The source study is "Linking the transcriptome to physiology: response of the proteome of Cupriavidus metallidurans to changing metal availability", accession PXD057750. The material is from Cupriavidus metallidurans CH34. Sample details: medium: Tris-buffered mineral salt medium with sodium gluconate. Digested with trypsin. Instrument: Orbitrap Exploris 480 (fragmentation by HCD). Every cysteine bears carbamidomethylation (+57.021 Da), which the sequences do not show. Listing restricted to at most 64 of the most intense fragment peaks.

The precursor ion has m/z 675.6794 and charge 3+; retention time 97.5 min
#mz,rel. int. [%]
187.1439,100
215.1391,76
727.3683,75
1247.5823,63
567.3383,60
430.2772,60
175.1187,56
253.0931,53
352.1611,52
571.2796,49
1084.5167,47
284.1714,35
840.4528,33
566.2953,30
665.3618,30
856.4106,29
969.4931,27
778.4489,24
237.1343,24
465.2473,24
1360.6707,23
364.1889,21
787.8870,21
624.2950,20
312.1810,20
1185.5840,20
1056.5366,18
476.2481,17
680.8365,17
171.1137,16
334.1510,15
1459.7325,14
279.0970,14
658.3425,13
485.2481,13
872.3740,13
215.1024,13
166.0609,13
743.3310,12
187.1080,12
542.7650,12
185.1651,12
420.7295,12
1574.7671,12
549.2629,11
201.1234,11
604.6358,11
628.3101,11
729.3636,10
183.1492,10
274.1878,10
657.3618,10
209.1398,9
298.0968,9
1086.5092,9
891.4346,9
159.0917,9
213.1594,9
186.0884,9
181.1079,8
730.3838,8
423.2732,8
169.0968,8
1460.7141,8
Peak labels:
  175.1187 y1
  274.1878 y2
  430.2772 y4
  567.3383 y5
  284.1714 y5 2+
  727.3683 y6
  364.1889 y6 2+
  840.4528 y7
  420.7295 y7 2+
  969.4931 y8
  485.2481 y8 2+
  1084.5167 y9
  542.7650 y9 2+
  1247.5823 y10
  624.2950 y10 2+
  1360.6707 y11
  680.8365 y11 2+
  1459.7325 y12
  1574.7671 y13
  787.8870 y13 2+
  856.4106 y14 2+
  571.2796 y14 3+
  215.1391 b2
  566.2953 b5
  665.3618 b6
  778.4489 b7
  1056.5366 b9
  1185.5840 b10
  476.2481 y8-H2O 2+
  187.1439 a2
  185.1651 int. LV-CO
  187.1080 int. DV-CO
  209.1398 int. VH-CO
  213.1594 int. LV
  215.1024 int. DV
  237.1343 int. VH
  253.0931 int. HD
  279.0970 int. YD
  298.0968 int. CH
  352.1611 int. VHD
  465.2473 int. LVHD
Interpretation: TLVHDVIYDELCHGVVR, probability 99%
Modified residues: only the fixed ones
Elemental formula: C89H141N25O27S
Precursor error: +0.7 ppm
Explained intensity: 83%
Backbone bonds with an ion: 14 of 16
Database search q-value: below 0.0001
Protein: Aspartate racemase (Rmet_4003, Q1LG55)
Taxon: Cupriavidus metallidurans
Residues whose order the peaks leave open: T1-L2, G14-V15